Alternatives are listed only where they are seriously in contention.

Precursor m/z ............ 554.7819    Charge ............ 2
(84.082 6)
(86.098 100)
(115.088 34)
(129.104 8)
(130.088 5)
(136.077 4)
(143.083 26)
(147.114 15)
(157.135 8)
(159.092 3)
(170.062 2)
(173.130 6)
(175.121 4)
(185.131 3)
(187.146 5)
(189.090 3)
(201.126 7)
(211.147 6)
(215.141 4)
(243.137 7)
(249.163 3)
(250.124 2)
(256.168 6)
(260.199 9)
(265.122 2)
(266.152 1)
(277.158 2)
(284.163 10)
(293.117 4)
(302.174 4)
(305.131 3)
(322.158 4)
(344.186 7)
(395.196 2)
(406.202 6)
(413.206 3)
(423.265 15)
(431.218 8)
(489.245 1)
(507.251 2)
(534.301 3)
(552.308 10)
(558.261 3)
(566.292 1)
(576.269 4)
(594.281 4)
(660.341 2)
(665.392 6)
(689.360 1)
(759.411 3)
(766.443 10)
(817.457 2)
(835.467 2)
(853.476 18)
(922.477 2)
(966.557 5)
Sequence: [Acetyl]-N[Deamidated]GVVSGEYLK (confidence 0.99)
Mods: acetylation on the N-terminus and deamidation on N1 | Mass error: +4.0 ppm | Backbone bonds with an ion: 5 of 9 | Observed mass: 1107.549 Da
Annotation:
mz,ion
84.08,imm. K-NH3
86.10,imm. L/I
129.10,y1-H2O
130.09,y1-NH3
136.08,imm. Y
147.11,y1
256.17,int. GVV
260.20,y2
395.20,b4-H2O
406.20,int. EYL
413.21,b4
423.27,y3
534.30,y4-H2O
552.31,y4

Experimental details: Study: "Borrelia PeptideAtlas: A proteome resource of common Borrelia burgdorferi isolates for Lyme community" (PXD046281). The origin of the sample is Borreliella burgdorferi. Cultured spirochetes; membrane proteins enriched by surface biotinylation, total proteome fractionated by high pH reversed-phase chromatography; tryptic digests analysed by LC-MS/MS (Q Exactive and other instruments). Sample details: strain: B31; time: stationary phase; method: Q Exactive.